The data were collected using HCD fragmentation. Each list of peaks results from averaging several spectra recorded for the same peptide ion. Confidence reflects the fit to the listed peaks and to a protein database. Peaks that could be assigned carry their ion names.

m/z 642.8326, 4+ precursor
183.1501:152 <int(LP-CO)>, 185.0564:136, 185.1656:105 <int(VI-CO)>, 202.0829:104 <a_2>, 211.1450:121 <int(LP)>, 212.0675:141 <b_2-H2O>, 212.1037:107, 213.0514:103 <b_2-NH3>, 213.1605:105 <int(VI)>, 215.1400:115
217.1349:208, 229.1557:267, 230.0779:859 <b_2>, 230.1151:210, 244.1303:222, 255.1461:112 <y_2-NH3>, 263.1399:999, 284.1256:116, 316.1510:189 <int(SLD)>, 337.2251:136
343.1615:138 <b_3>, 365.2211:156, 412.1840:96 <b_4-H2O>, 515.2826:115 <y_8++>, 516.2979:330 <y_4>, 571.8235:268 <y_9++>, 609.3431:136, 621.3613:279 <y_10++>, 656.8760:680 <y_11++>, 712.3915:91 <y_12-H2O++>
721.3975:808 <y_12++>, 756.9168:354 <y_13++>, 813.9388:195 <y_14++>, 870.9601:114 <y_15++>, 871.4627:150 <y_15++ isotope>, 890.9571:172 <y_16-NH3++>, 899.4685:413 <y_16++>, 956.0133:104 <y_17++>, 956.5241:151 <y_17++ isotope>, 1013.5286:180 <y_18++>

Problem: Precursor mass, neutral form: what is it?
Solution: Result 2567.301 Da; calc: (m/z − 1.00728) × 4.

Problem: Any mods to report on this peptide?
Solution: No, none.

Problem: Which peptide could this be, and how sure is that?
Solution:
- DNISLDLGNNAEAVILREDMLPR 99%

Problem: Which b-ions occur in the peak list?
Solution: b2 and b3.